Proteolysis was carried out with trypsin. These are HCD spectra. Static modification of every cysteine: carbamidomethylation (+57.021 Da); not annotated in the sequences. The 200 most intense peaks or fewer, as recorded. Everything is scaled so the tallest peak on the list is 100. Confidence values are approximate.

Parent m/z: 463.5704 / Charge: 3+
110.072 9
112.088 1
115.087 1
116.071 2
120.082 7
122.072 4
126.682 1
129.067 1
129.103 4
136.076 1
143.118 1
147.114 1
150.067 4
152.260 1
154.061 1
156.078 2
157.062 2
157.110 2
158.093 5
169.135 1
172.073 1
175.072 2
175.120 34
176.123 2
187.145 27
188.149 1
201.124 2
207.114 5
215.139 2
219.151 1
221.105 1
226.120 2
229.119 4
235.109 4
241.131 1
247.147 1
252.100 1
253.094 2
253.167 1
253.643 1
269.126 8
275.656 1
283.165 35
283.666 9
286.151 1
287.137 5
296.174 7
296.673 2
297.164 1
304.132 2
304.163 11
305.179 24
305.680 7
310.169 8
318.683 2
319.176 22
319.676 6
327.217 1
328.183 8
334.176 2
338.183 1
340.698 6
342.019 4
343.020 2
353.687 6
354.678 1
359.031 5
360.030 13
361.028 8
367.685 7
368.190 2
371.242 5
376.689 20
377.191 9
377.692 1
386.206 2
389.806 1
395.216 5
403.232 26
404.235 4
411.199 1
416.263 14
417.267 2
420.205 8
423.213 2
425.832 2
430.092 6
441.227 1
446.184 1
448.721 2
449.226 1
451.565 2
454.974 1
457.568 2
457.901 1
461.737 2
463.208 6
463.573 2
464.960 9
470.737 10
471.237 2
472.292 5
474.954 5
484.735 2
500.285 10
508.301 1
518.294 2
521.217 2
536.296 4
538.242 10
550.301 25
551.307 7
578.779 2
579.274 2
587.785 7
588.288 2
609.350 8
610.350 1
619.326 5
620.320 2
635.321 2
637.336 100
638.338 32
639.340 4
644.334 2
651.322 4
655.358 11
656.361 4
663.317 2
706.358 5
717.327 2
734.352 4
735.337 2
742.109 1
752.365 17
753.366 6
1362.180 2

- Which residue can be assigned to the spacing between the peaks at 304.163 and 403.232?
  The spacing comes out at 99.069. That corresponds to valine (V), residue mass 99.068.

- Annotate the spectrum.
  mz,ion
175.120,y1
304.163,y2
403.232,y3
550.301,y4
275.656,y4^2
587.785,y9^2
644.334,y10^2
215.139,b2
371.242,b3
500.285,b4
319.176,b5^2
752.365,b6
376.689,b6^2
420.205,b7^2
157.110,y1-H2O
158.093,y1-NH3
286.151,y2-H2O
287.137,y2-NH3
386.206,y3-NH3
578.779,y9-H2O^2
635.321,y10-H2O^2
620.320,b5-NH3
310.169,b5-H2O^2
735.337,b6-NH3
367.685,b6-H2O^2
411.199,b7-H2O^2
484.735,b8-H2O^2
187.145,a2
472.292,a4
457.568,parent-H2O^3
463.573,parent^3
201.124,VE-CO internal
207.114,SF-CO internal
219.151,FV-CO internal
229.119,VE internal
235.109,SF internal
247.147,FV internal
253.094,HN(deam) internal
334.176,SFV internal
423.213,REH internal
536.296,LREH internal
538.242,REHN(deam) internal
110.072,immonium H
112.088,immonium R-NH3
120.082,immonium F
176.123,y1 13C
188.149,a2 13C
319.676,b5^2 13C
368.190,b6-H2O^2 13C
377.191,b6^2 13C
377.692,b6^2 13C2
404.235,y3 13C
457.901,parent-H2O^3 13C
551.307,y4 13C
588.288,y9^2 13C
753.366,b6 13C

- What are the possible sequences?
  1. TLREHN(deam)SFVER - 99%